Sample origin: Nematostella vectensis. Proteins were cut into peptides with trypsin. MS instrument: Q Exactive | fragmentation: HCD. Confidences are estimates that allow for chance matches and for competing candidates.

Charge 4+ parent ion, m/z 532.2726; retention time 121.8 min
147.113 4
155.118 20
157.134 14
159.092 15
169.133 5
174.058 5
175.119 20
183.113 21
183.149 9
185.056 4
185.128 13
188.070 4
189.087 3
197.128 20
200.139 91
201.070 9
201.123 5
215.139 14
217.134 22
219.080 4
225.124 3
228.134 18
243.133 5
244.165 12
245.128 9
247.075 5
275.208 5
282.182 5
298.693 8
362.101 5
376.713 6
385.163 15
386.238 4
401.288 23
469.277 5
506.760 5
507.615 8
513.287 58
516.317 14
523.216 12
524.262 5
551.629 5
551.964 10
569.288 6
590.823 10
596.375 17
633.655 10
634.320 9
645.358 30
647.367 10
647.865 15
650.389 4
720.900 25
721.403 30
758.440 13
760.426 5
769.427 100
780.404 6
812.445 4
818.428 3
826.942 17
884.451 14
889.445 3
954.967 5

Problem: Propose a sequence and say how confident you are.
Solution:
1. NIMDDPFIREHIEDLLR [high]

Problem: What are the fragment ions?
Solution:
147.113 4 none
155.118 20 none
157.134 14 none
159.092 15 none
169.133 5 none
174.058 5 none
175.119 20 y1
183.113 21 none
183.149 9 none
185.056 4 none
185.128 13 none
188.070 4 none
189.087 3 none
197.128 20 none
200.139 91 a2
201.070 9 none
201.123 5 none
215.139 14 internal IE-CO
217.134 22 internal PF-CO
219.080 4 internal MD-CO
225.124 3 internal IE-H2O
228.134 18 b2
243.133 5 internal IE
244.165 12 none
245.128 9 internal PF
247.075 5 internal MD
275.208 5 none
282.182 5 none
298.693 8 none
362.101 5 internal MDD
376.713 6 none
385.163 15 none
386.238 4 none
401.288 23 y3
469.277 5 none
506.760 5 none
507.615 8 none
513.287 58 y12^3+
516.317 14 y4
523.216 12 none
524.262 5 none
551.629 5 y13^3+
551.964 10 none
569.288 6 none
590.823 10 y9^2+
596.375 17 none
633.655 10 y15^3+
634.320 9 none
645.358 30 y5
647.367 10 y10^2+
647.865 15 y10^2+ 13C
650.389 4 none
720.900 25 y11^2+
721.403 30 y11^2+ 13C
758.440 13 y6
760.426 5 y12-H2O^2+
769.427 100 y12^2+
780.404 6 none
812.445 4 none
818.428 3 y13-NH3^2+
826.942 17 y13^2+
884.451 14 y14^2+
889.445 3 none
954.967 5 none

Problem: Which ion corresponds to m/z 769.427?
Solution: Peak at m/z 769.427, assigned y12^2+: the last 12 residues (PFIREHIEDLLR), charge 2+.